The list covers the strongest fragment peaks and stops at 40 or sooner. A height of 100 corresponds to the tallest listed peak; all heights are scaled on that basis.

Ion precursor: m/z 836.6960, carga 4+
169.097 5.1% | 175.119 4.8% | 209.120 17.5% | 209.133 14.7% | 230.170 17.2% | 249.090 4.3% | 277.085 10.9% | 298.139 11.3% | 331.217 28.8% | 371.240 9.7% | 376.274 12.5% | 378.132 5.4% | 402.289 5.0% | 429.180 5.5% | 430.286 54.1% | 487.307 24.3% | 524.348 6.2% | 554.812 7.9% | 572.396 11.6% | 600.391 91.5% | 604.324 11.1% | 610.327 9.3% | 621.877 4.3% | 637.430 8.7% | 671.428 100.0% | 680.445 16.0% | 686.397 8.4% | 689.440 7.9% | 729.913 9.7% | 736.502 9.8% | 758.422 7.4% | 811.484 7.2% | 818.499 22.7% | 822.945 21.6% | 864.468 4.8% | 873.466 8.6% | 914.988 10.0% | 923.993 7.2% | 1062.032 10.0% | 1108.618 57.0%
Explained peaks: y1 (175.119); intact tag (230.170); int(PAE) (298.139); y3 (371.240); int(TM[Oxidation]E) (378.132); int(PAEM) (429.180); y10 2+ (554.812); b7 2+ (621.877); y6 (680.445); b8 2+ (686.397); b9 2+ (729.913); b10 2+ (758.422); y7 (811.484); b11 2+ (822.945); b12-H2O 2+ (864.468); b12 2+ (873.466); b13-H2O 2+ (914.988); b13 2+ (923.993); b15 2+ (1062.032); y10 (1108.618)
Rank 1: [TMT6plex]-K[TMT6plex]VEEALNESGETTM[Oxidation]EIPAEMPVLPVR
Estimated confidence: secure
Alternative assignments: none found
Mods: a TMT 6/10/11-plex tag on the N-terminus, a TMT 6/10/11-plex tag on K1 and oxidation on M14 | Elemental formula: C139[13C]8H245N33[15N]2O48S2 | Error: +2.8 ppm | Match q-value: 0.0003 | Protein match: Lon protease (lon, A0A6P1ZFG2) | Protein positions: 21-46 | Observed mass: 3342.755 Da | Order not shown by the fragments: K1-N7, M14-E15, P17-E19, P21-L23, P24-V25

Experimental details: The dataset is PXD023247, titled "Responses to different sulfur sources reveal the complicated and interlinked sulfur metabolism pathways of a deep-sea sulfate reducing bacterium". Taxon: Oceanidesulfovibrio marinus. Sample details: run type: fraction series; strain: CS1; material: cells. Digestion of the proteins employed trypsin. Which instrument and fragmentation? Q Exactive Plus and HCD.